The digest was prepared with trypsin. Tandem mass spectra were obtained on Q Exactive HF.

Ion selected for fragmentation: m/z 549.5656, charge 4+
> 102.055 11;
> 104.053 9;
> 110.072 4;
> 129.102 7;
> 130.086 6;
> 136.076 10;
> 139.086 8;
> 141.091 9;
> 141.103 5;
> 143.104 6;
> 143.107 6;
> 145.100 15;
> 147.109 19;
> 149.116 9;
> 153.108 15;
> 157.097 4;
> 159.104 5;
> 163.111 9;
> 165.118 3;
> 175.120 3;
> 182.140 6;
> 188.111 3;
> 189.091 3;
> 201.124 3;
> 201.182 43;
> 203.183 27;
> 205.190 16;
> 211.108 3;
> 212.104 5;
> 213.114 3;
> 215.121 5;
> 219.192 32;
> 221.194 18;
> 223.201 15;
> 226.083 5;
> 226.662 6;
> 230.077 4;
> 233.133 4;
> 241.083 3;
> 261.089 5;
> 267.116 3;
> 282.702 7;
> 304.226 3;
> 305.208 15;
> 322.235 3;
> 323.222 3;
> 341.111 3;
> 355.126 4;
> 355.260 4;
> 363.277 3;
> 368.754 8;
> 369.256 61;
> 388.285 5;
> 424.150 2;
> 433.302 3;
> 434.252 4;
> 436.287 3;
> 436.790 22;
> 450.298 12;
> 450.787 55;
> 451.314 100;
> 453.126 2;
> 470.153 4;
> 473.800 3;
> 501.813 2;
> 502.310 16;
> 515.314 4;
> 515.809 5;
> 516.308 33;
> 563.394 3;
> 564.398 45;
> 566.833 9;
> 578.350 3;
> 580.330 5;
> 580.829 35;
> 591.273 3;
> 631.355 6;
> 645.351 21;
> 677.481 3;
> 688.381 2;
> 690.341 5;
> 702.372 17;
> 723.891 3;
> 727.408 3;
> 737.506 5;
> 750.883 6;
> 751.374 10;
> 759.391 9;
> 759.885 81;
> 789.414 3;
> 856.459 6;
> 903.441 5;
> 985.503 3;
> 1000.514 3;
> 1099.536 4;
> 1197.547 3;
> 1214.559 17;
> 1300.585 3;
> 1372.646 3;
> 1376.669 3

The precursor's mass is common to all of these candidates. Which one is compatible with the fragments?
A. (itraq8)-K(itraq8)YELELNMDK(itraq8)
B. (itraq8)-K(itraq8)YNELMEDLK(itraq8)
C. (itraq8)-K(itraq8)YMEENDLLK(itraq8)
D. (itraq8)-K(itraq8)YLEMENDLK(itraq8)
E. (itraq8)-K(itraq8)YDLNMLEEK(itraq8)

Choice C, (itraq8)-K(itraq8)YMEENDLLK(itraq8).

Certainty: confident, 99%
Annotation:
451.314 y1+
564.398 y2+
282.702 y2++
677.481 y3+
737.506 b1+
369.256 b1++
450.787 b2++
516.308 b3++
580.829 b4++
645.351 b5++
702.372 b6++
759.885 b7++
433.302 y1-H2O+
750.883 b7-H2O++
751.374 b7-NH3++
230.077 int ND
261.089 int ME
424.150 int YME
102.055 immonium E
104.053 immonium M
136.076 immonium Y
305.208 cleaved tag